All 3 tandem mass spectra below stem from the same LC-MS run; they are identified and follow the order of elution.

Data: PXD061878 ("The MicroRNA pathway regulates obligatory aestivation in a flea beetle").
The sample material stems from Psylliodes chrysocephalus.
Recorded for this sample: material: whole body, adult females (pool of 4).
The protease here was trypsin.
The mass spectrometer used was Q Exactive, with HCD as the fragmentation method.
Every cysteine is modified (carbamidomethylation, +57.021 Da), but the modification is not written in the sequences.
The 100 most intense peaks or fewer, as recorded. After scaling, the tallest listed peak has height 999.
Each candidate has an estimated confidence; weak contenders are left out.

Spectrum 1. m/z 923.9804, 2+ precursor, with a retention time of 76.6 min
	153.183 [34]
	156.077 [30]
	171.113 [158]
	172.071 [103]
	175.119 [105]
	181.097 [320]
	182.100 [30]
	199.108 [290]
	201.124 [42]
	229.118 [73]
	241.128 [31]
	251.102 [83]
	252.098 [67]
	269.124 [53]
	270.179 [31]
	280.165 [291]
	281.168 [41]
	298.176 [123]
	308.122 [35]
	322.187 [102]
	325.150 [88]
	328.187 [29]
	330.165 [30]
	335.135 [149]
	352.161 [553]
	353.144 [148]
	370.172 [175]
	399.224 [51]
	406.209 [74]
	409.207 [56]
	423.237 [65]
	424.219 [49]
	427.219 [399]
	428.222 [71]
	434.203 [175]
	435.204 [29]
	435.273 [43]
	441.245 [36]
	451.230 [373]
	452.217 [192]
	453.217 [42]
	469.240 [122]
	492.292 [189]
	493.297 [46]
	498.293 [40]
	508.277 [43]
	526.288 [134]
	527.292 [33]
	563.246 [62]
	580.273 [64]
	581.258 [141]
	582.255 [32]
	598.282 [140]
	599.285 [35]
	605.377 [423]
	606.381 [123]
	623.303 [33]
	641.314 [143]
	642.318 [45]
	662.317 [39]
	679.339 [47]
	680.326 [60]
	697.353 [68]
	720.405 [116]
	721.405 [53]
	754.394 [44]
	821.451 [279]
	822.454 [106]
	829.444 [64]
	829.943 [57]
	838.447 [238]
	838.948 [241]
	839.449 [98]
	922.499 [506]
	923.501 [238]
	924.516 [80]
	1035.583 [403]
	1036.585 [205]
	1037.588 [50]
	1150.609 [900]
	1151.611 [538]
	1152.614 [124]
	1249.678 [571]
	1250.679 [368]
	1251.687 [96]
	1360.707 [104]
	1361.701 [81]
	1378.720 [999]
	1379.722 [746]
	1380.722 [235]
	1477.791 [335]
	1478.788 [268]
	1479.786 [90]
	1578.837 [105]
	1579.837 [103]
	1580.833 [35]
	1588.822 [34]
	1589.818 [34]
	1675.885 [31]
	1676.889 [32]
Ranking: {"GNPTVEVDLTTDLGLFR": "99%"}
Calculated monoisotopic mass: 1845.9472 Da | Precursor error: -0.5 ppm | From protein: Enolase (PSYICH_LOCUS12029, A0A9P0GK15)
Fragment assignments: 171.113 -> int(LG), 172.071 -> b2, 175.119 -> y1, 181.097 -> int(PT-H2O), 182.100 -> int(PT-H2O) isotope, 199.108 -> int(PT), 201.124 -> int(TV), 229.118 -> int(VE), 241.128 -> a3, 252.098 -> b3-NH3, 269.124 -> b3, 280.165 -> int(PTV-H2O), 281.168 -> int(PTV-H2O) isotope, 298.176 -> int(PTV), 322.187 -> y2, 328.187 -> int(VEV), 330.165 -> int(TVE), 352.161 -> b4-H2O, 353.144 -> b4-NH3, 370.172 -> b4, 399.224 -> int(DLGL), 427.219 -> int(PTVE), 428.222 -> int(PTVE) isotope, 435.273 -> y3, 441.245 -> a5, 451.230 -> b5-H2O, 452.217 -> b5-NH3, 453.217 -> b5-NH3 isotope, 469.240 -> b5, 492.292 -> y4, 493.297 -> y4 isotope, 526.288 -> int(PTVEV), 527.292 -> int(PTVEV) isotope, 580.273 -> b6-H2O, 581.258 -> b6-NH3, 598.282 -> b6, 599.285 -> b6 isotope, 605.377 -> y5, 606.381 -> y5 isotope, 641.314 -> int(PTVEVD), 642.318 -> int(PTVEVD) isotope, 679.339 -> b7-H2O, 680.326 -> b7-NH3, 697.353 -> b7, 720.405 -> y6, 721.405 -> y6 isotope, 821.451 -> y7, 822.454 -> y7 isotope, 829.444 -> y15-H2O++, 829.943 -> y15-H2O++ isotope, 838.447 -> y15++, 838.948 -> y15++ isotope, 839.449 -> y15++ 2nd isotope, 1035.583 -> y9, 1036.585 -> y9 isotope, 1037.588 -> y9 2nd isotope, 1150.609 -> y10, 1151.611 -> y10 isotope, 1152.614 -> y10 2nd isotope, 1249.678 -> y11, 1250.679 -> y11 isotope, 1251.687 -> y11 2nd isotope, 1360.707 -> y12-H2O, 1361.701 -> y12-H2O isotope, 1378.720 -> y12, 1379.722 -> y12 isotope, 1380.722 -> y12 2nd isotope, 1477.791 -> y13, 1478.788 -> y13 isotope, 1479.786 -> y13 2nd isotope, 1578.837 -> y14, 1579.837 -> y14 isotope, 1580.833 -> y14 2nd isotope, 1675.885 -> y15, 1676.889 -> y15 isotope

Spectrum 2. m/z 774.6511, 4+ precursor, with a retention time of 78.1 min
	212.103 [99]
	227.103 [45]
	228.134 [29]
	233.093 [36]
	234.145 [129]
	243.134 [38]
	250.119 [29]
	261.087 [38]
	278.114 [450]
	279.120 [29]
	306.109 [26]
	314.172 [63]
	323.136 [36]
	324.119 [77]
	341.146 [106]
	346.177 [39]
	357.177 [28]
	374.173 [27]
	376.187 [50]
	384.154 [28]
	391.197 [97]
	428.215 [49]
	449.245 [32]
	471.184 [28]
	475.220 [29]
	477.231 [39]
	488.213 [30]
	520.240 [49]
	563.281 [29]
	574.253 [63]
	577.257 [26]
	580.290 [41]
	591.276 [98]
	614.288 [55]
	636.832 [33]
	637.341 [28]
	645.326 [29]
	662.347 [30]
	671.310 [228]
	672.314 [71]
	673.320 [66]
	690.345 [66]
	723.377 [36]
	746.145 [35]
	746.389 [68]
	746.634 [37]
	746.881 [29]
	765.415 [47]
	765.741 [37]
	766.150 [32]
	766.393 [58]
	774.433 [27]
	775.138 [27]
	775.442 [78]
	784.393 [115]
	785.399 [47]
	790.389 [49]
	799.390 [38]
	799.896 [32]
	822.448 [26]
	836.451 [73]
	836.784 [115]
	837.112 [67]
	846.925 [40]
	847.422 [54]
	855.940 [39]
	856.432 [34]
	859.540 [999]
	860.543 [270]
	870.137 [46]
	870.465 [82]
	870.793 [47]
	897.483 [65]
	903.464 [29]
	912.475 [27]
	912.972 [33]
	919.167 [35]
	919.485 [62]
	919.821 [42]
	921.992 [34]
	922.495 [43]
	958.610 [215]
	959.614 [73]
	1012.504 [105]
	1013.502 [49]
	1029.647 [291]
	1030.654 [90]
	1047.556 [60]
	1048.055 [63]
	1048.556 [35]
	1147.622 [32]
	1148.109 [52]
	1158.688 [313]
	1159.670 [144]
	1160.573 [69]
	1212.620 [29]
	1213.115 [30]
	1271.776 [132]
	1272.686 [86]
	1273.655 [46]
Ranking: {"NPEFTGGVSLGGHSLGSLILFDLLGHQDSK": "99%"}
Calculated monoisotopic mass: 3094.5724 Da | Precursor error: +0.9 ppm | From protein: Uncharacterized protein (PSYICH_LOCUS4432, A0A9P0GA08)
Fragment assignments: 212.103 -> b2, 228.134 -> int(LGG), 234.145 -> y2, 323.136 -> b3-H2O, 324.119 -> b3-NH3, 341.146 -> b3, 374.173 -> int(PEF), 376.187 -> int(LFD), 449.245 -> y8++, 471.184 -> b4-NH3, 475.220 -> int(PEFT), 477.231 -> y4, 488.213 -> b4, 580.290 -> y10++, 614.288 -> y5, 636.832 -> y11++, 671.310 -> y6, 672.314 -> y6 isotope, 746.145 -> y29++++, 765.415 -> y22+++, 766.393 -> y7-H2O, 784.393 -> y7, 785.399 -> y7 isotope, 790.389 -> b17-H2O++, 799.390 -> b17++, 799.896 -> b17++ isotope, 836.451 -> y25+++, 836.784 -> y25+++ isotope, 837.112 -> y25+++ 2nd isotope, 846.925 -> b18-H2O++, 847.422 -> b18-NH3++, 855.940 -> b18++, 870.137 -> y26+++, 870.465 -> y26+++ isotope, 870.793 -> y26+++ 2nd isotope, 897.483 -> y8, 903.464 -> b19-H2O++, 912.475 -> b19++, 912.972 -> b19++ isotope, 919.167 -> y27+++, 921.992 -> y17++, 922.495 -> y17++ isotope, 1012.504 -> y9, 1013.502 -> y9 isotope, 1047.556 -> y20++, 1048.055 -> y20++ isotope, 1048.556 -> y20++ 2nd isotope, 1147.622 -> y22++, 1148.109 -> b23-NH3++

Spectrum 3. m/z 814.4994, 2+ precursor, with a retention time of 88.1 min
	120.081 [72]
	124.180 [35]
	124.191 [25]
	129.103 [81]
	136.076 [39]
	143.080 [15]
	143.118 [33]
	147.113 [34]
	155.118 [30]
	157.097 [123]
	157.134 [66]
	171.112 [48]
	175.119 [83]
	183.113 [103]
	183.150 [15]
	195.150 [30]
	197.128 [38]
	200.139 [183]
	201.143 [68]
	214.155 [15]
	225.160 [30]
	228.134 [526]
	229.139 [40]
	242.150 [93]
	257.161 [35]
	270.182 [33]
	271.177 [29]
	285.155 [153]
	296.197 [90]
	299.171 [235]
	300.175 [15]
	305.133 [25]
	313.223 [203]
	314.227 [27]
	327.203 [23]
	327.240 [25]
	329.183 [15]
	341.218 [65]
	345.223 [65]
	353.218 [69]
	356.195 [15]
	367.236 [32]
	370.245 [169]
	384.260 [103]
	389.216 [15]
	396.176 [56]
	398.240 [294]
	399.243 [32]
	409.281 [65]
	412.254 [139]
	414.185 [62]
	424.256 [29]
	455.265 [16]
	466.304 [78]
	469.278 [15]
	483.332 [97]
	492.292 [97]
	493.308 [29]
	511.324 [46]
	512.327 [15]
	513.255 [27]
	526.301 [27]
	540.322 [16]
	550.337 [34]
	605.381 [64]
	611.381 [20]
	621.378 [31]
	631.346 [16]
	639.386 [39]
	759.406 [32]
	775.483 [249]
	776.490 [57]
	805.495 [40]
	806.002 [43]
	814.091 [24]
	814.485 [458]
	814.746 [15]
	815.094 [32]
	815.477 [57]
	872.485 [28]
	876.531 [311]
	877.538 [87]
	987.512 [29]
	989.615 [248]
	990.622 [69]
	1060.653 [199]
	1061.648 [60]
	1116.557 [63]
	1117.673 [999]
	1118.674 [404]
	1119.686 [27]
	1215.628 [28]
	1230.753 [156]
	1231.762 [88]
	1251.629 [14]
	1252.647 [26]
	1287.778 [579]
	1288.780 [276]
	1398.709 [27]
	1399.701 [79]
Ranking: {"VGAIGIGALTGLIFGLR": "99%"}
Calculated monoisotopic mass: 1626.9821 Da | Precursor error: +1.3 ppm | From protein: MICOS complex subunit (PSYICH_LOCUS14930, A0A9P0GNQ3)
Fragment assignments: 120.081 -> immonium F, 129.103 -> a2, 143.118 -> int(IG-CO), 157.097 -> b2, 171.112 -> int(IG), 175.119 -> y1, 200.139 -> a3, 201.143 -> a3 isotope, 228.134 -> b3, 229.139 -> b3 isotope, 242.150 -> int(GAI), 271.177 -> y2-NH3, 299.171 -> int(GAIG), 300.175 -> int(GAIG) isotope, 313.223 -> a4, 314.227 -> a4 isotope, 341.218 -> b4, 345.223 -> y3, 370.245 -> a5, 398.240 -> b5, 399.243 -> b5 isotope, 483.332 -> a6, 492.292 -> y4, 493.308 -> b6-H2O, 511.324 -> b6, 512.327 -> b6 isotope, 550.337 -> b7-H2O, 605.381 -> y5, 621.378 -> b8-H2O, 639.386 -> b8, 775.483 -> y7, 776.490 -> y7 isotope, 805.495 -> parent-H2O++, 806.002 -> parent-H2O++ isotope, 876.531 -> y8, 877.538 -> y8 isotope, 989.615 -> y9, 990.622 -> y9 isotope, 1060.653 -> y10, 1061.648 -> y10 isotope, 1117.673 -> y11, 1118.674 -> y11 isotope, 1119.686 -> y11 2nd isotope, 1230.753 -> y12, 1231.762 -> y12 isotope, 1287.778 -> y13, 1288.780 -> y13 isotope